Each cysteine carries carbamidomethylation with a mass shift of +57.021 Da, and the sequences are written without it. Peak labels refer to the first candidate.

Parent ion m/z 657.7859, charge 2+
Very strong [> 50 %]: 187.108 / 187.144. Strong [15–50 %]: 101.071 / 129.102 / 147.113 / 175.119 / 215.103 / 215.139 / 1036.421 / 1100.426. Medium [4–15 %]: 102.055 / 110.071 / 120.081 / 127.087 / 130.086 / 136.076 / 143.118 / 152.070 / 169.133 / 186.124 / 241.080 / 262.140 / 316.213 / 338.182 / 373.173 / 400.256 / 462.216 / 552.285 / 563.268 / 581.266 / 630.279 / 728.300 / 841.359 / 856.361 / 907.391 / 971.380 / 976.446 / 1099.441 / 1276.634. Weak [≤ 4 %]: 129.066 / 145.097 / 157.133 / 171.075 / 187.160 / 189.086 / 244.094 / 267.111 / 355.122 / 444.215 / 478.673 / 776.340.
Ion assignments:
imm. Q 101.07
imm. E 102.06
imm. Y 136.08
y1 175.12
a2 187.14
b2 215.14
y2 338.18
y4 581.27
y5 728.30
y6 856.36
y7-CH4SO 907.39
y7 971.38
y8 1100.43
Putative peptide: TLEDQM(ox)NEYR (confidence 99%)
Mods: oxidation on M6 | Theoretical neutral mass: 1313.5558 Da | Precursor mass error: +1.1 ppm | Source protein: Myosin heavy chain 7-like isoform X1 (myh7l, A0AC58H620) | Organism: Danio rerio | Measured neutral mass: 1313.557 Da | Order not shown by the fragments: T1-L2, N7-E8

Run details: organism=Danio rerio. Sample conditions: material: larval heads. Digested with trypsin. Analysis was carried out on Q Exactive. The software merged each recognised isotope cluster into one peak at charge 1.